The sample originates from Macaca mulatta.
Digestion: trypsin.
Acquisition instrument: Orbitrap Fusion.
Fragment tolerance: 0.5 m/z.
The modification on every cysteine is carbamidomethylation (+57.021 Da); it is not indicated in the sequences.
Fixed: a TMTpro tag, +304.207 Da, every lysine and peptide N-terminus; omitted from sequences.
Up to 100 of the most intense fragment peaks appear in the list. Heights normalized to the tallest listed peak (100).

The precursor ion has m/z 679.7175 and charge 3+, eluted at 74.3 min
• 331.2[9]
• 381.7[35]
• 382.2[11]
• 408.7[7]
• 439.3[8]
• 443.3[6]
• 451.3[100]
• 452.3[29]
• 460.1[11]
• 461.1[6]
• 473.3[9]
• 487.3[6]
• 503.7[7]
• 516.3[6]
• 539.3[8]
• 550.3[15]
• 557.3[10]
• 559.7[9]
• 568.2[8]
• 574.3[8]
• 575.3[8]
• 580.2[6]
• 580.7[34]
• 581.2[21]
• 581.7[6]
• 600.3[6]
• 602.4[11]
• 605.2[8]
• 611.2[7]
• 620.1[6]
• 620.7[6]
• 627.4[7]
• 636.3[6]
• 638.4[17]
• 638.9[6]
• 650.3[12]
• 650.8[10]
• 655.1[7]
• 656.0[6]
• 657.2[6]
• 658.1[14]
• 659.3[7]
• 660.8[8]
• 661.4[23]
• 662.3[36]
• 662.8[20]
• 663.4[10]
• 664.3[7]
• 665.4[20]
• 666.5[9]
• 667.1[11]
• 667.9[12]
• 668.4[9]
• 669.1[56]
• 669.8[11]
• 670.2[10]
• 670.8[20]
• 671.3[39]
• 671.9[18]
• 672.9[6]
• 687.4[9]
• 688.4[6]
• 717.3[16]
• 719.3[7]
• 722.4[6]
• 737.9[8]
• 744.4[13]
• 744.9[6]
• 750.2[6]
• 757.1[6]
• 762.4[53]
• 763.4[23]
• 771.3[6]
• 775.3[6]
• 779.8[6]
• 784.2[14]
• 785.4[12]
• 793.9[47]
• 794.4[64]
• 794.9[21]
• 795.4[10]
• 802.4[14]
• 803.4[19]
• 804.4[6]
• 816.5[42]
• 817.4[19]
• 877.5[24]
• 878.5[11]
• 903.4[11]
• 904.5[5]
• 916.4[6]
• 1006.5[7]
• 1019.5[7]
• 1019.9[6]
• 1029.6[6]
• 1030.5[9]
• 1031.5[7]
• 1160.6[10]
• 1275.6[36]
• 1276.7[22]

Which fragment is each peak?
451.3  y1
550.3  y2
665.4  y3
762.4  y4
381.7  y4^2+
877.5  y5
439.3  y5^2+
1006.5  y6
503.7  y6^2+
611.2  y8^2+
660.8  y9^2+
602.4  b3
717.3  b4
816.5  b5
903.4  b6
516.3  b7^2+
1160.6  b8
580.7  b8^2+
1275.6  b9
638.4  b9^2+
794.4  b12^2+
443.3  b6-H2O^2+
744.4  b11^2+ or y4-H2O
666.5  y3 iso1
763.4  y4 iso1
878.5  y5 iso1
904.5  b6 iso1
1276.7  b9 iso1

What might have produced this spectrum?
VVVDVSQEDPDVK
Confidence: high, 99%

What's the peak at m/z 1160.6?
The m/z 1160.6 peak is b8, meaning the first 8 residues (VVVDVSQE), charge 1+.

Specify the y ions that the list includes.
y1, y2, y3, y4, y5, y6, y8 and y9.